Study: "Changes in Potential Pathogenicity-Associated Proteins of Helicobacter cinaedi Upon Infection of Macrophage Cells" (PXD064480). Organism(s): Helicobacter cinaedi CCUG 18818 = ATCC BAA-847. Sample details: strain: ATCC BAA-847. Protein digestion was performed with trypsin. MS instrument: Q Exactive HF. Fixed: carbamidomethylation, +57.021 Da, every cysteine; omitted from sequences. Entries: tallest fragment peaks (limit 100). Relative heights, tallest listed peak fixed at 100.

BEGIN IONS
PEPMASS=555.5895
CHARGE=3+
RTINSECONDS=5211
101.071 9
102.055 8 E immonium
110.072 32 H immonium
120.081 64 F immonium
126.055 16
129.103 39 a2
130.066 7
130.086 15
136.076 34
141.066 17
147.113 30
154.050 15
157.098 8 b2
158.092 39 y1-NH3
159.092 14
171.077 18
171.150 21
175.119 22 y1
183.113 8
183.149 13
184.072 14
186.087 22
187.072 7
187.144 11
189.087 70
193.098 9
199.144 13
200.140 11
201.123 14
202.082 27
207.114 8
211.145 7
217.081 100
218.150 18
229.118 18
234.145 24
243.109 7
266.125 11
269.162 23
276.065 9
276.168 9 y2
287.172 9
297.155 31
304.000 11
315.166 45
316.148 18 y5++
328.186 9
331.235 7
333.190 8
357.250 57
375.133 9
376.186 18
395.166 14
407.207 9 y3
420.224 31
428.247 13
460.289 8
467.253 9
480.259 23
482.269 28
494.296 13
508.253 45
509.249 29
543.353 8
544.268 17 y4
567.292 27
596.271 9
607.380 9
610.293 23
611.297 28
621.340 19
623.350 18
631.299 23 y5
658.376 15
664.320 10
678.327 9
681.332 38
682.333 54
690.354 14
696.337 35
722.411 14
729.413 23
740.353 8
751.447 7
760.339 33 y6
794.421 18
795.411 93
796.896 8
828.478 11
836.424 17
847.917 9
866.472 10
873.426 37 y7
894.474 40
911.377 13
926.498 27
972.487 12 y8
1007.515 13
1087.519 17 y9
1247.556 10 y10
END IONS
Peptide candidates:
#1 VGNFCDVIESHMTR (near certain, 99%)
Mass error: +1.2 ppm | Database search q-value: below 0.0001 | Protein: Cobalt-zinc-cadmium resistance protein (czcA, A0AAI8QFE8) | Position in protein: 257-270 | Species: Helicobacter cinaedi | Measured neutral mass: 1663.747 Da | Order taken from the database: V1-G2, N3-F4
Likely co-fragmented peptide: HQEILSQVADSVPIK, 3+, precursor 555.31. Ions: y1 147.113, b2 266.125, y3 357.250, b3 395.166, b4 508.253, y5 543.353, b5 621.340, y6 658.376, y7 729.413, y8 828.478, b7 836.424